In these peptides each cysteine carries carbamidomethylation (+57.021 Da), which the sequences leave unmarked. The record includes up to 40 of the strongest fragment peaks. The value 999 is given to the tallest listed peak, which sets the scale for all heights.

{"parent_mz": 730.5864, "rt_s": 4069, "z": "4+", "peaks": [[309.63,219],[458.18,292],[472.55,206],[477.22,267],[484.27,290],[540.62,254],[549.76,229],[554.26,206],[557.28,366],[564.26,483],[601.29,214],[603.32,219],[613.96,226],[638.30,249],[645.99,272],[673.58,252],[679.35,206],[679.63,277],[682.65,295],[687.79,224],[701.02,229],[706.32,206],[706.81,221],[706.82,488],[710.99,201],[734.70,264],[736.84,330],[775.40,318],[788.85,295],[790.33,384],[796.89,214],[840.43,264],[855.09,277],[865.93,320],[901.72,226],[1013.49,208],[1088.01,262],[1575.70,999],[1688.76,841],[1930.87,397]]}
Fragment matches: 1575.70 y13, 1688.76 y14, 1930.87 y16, 484.27 y4, 706.81 y12^2, 601.29 y15^3, 1013.49 y17-18^2
Top candidate: ETTSNDVEIEILYCGVCHSDLHTAR (prob. 0.90)
Modified residues: only the fixed ones | Theoretical neutral mass: 2918.3175 Da | Error: -0.3 ppm | Share of listed intensity explained: 26% | Order taken from the database: E1-I9, C14-L21, H22-R25

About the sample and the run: The material is from Chryseobacterium nematophagum. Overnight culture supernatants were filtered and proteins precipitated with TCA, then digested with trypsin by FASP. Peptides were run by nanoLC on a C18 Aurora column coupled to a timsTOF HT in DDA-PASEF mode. Conditions of this sample: material: culture supernatant (secreted proteins); time: overnight culture; extract: TCA precipitation. The protease used was trypsin. Acquired on timsTOF HT.